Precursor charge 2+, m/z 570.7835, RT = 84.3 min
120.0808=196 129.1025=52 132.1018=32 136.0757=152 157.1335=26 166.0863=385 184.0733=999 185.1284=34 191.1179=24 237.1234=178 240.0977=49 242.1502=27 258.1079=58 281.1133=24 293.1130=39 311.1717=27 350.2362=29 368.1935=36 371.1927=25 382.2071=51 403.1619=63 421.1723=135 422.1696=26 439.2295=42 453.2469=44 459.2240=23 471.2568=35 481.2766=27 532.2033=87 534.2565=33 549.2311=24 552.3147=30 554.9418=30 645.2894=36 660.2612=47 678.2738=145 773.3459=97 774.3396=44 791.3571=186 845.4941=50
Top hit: EQYEQILAF
Probability: 99%
Mods: none
Precursor error: +2.2 ppm
Matched intensity: 54%
Backbone bonds with an ion: 6 of 8
Measured neutral mass: 1139.552 Da
Peaks accounted for: {"y(1)": 166.0863, "y(2)": 237.1234, "b(2)": 258.1079, "b(3)": 421.1723, "b(5)": 678.2738, "b(6)": 791.3571, "b(2)-H2O": 240.0977, "b(3)-H2O": 403.1619, "b(4)-H2O": 532.2033, "b(5)-H2O": 660.2612, "b(6)-H2O": 773.3459, "int LA-CO": 157.1335, "int LA": 185.1284, "int QI": 242.1502, "int YE": 293.1130, "int EQI": 371.1927, "int YEQI": 534.2565, "int QYEQ": 549.2311, "imm(F)": 120.0808, "imm(Y)": 136.0757}

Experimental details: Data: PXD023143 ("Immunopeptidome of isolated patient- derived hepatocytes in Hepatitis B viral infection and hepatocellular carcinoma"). Sampled organism(s): Homo sapiens. The sample: extract: HLA-I bound peptides (immunoprecipitation). The peptides were not produced by a protease digestion step. Mass spectrometer: Orbitrap Fusion Lumos. Fragmentation method: HCD.